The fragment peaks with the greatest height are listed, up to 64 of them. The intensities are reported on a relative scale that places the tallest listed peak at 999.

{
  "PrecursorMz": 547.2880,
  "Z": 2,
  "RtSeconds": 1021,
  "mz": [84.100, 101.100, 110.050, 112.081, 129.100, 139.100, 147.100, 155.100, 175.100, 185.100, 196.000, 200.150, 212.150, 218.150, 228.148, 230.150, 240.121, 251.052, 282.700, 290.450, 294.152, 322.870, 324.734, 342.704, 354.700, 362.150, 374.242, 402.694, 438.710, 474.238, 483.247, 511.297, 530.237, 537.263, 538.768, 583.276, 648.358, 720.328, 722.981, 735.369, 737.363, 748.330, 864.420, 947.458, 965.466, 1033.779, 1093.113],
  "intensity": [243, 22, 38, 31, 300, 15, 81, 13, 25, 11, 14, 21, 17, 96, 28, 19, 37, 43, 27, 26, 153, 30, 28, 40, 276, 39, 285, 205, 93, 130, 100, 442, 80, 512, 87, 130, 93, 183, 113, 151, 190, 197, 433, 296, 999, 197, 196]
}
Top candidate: KTESHHK[+27.9949]AK
How sure: highly likely, 90%
Competing matches: nothing close
Modifications: formylation on K7
Monoisotopic mass: 1092.5676 Da
Precursor mass error: -5.6 ppm
Share of listed intensity explained: 46%
Bonds covered: 7 of 8
Measured neutral mass: 1092.561 Da
Order not fixed by the main ion series: E3-S4
Peaks accounted for:
218.150 → y2
230.150 → b2
374.242 → y3
474.238 → b8++
483.247 → y8++
511.297 → y4
538.768 → parent-NH3++
583.276 → b5
648.358 → y5
864.420 → y7
947.458 → b8
965.466 → y8

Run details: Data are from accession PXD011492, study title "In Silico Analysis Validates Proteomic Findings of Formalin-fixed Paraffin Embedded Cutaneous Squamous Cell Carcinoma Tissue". The biological material was derived from Homo sapiens. Recorded for this sample: material: skin tissue, formalin-fixed paraffin-embedded, laser-capture microdissected; clinical group: cutaneous squamous cell carcinoma tumor. The proteins had been digested by trypsin. These spectra were measured on LTQ Orbitrap.